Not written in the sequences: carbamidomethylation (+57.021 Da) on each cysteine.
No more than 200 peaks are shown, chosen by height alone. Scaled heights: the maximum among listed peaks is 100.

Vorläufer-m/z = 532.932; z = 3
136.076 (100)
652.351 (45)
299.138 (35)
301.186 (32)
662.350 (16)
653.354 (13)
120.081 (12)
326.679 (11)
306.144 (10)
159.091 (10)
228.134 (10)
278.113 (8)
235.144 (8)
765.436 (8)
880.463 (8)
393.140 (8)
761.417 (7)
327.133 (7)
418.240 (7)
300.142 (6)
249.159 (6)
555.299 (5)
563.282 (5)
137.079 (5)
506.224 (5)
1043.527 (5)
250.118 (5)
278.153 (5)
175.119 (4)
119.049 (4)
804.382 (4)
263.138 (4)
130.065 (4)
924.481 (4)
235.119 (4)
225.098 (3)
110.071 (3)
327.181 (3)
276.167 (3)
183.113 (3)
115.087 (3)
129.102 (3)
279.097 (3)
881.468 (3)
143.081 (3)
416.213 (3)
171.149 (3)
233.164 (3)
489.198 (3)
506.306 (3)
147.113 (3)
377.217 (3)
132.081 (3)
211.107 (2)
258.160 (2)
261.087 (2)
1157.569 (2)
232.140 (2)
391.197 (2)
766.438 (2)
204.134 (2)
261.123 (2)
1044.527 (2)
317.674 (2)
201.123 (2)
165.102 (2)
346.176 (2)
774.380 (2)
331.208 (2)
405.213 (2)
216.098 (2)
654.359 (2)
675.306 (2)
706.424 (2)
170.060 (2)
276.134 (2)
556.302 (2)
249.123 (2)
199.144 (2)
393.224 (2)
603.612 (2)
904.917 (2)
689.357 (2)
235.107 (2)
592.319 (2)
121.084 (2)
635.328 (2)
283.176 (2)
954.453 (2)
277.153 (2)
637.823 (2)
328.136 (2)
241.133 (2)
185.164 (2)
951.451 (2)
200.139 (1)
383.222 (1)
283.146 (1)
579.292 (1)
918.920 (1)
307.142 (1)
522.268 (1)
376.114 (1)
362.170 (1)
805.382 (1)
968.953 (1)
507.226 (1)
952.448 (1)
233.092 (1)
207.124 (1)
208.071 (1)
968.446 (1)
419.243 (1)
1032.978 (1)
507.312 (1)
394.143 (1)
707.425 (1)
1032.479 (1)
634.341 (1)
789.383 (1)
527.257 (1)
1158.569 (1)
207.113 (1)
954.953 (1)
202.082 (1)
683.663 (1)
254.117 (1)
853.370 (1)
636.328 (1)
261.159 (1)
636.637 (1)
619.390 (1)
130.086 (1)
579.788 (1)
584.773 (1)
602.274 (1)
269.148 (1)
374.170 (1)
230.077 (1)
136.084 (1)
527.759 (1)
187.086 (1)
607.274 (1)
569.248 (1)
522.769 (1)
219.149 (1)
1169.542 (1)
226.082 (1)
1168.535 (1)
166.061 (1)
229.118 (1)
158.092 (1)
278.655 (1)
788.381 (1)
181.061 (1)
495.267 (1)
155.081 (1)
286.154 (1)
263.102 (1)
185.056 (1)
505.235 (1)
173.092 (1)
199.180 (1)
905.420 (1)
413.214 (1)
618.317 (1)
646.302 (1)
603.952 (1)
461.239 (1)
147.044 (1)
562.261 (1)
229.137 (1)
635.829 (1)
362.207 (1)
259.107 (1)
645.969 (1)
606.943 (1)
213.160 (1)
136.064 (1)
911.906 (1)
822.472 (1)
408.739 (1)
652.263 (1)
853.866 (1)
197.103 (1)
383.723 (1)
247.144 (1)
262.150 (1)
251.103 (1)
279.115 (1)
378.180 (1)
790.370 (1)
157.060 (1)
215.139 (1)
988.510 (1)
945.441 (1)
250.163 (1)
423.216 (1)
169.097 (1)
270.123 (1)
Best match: not identified

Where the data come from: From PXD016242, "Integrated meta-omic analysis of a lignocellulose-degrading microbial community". Sample details: organism: SEM1b microbial consortium (Ruminiclostridium thermocellum, Coprothermobacter proteolyticus, Methanothermobacter thermautotrophicus and others); material: cells from culture; medium: spruce cellulose medium; time: 18 h. Digestion was done with trypsin. Which instrument and fragmentation? Q Exactive and HCD.